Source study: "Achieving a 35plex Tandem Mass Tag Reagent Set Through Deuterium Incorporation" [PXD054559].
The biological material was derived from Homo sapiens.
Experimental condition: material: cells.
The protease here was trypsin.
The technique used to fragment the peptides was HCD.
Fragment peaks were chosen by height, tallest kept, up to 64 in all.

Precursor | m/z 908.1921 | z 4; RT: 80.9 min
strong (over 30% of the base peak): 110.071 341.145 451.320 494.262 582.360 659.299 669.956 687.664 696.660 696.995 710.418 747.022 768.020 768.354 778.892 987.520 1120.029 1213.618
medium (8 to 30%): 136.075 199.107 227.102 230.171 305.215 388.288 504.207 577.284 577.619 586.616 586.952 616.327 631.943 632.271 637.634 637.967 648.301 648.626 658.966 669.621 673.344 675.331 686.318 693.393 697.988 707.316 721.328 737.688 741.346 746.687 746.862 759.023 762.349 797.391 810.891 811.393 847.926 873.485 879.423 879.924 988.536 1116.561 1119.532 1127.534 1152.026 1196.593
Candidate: [+304.2071]-NARPEDLMNM[+15.9949]QHCNLLCLPENYQMK[+304.2071], probability 70%; alternatively [+304.2071]-NARPEDLMNM[+15.9949]QHCNLLCLPNEYQMK[+304.2071], probability 30%
These differ by one swap of neighbours.
Fragment ions for the leading candidate:
* 451.32 = y1
* 582.36 = y2
* 710.42 = y3
* 873.49 = y4
* 1116.56 = y6
* 1213.62 = y7
* 987.52 = b6
* 494.26 = b6 2+
* 616.33 = b8 2+
* 673.34 = b9 2+
* 746.86 = b10 2+
* 810.89 = b11 2+
* 879.42 = b12 2+
* 586.62 = b12 3+
* 658.97 = b14 3+
* 696.66 = b15 3+
* 693.39 = y3-NH3
* 1196.59 = y7-NH3
* 199.11 = internal-PE-CO
* 227.10 = internal-PE
* 341.15 = internal-PEN
* 504.21 = internal-PENY
* 632.27 = internal-PENYQ
* 110.07 = H immonium
* 136.08 = Y immonium
* 305.22 = tag ion
* 586.95 = b12 3+ iso1
* 659.30 = b14 3+ iso1
* 697.00 = b15 3+ iso1
* 811.39 = b11 2+ iso1
* 879.92 = b12 2+ iso1